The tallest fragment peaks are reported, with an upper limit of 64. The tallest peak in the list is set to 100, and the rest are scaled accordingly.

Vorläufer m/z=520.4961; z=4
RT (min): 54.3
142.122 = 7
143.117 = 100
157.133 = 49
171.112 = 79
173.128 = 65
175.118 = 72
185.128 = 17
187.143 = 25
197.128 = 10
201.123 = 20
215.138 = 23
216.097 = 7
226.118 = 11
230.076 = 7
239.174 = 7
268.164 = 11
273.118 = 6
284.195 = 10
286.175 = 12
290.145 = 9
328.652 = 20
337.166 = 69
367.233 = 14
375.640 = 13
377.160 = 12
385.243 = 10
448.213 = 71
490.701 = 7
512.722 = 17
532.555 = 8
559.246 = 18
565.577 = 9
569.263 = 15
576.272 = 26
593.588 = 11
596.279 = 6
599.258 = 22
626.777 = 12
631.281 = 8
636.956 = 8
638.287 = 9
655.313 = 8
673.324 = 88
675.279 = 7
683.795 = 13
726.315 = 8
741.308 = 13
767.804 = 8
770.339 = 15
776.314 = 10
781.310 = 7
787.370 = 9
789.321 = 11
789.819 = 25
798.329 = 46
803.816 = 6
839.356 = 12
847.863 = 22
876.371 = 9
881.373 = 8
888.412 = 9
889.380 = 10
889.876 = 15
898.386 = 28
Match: no confident match

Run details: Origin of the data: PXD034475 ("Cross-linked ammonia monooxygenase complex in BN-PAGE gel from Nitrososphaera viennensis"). Sample origin: Nitrososphaera viennensis EN76. Sample details: strain: EN76; material: membrane protein complex (ammonia monooxygenase band); treatment: DSSO cross-linking; medium: freshwater medium with ammonium chloride and pyruvate, continuous culture; extract: DDM membrane extract, BN-PAGE band 7. Protein cleavage by trypsin. Instrument used: Q Exactive HF. Fragmentation used: HCD.